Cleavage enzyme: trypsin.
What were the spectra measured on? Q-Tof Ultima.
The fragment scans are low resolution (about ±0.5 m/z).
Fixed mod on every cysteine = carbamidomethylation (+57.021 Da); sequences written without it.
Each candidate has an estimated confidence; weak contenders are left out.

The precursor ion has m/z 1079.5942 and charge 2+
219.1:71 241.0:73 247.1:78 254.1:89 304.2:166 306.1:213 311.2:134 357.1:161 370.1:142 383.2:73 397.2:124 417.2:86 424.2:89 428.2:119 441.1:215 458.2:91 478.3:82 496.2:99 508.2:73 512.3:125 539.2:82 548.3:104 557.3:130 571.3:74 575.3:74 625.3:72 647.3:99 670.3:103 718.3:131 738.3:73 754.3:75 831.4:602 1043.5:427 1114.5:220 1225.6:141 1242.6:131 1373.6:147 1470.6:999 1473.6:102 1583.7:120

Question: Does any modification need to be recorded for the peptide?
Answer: No modification to report.

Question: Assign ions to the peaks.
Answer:
306.1  y2
548.3  y4
647.3  y5
718.3  y6
831.4  y7
1043.5  y9
1114.5  y10
1242.6  y11
1373.6  y12
1470.6  y13
1583.7  y14
247.1  b2
304.2  b3
417.2  b4
575.3  b6
1225.6  y11-NH3
557.3  b6-H2O
670.3  b7-H2O
219.1  a2

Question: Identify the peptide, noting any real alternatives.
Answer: FVGLGTLPMQAPDLAVLEMR
Conf.: 99%
Competing matches: none

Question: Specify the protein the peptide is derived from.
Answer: 2-amino-3-carboxymuconate-6-semialdehyde decarboxylase (ACMSD, A0A671VSR5), residues 111 to 130.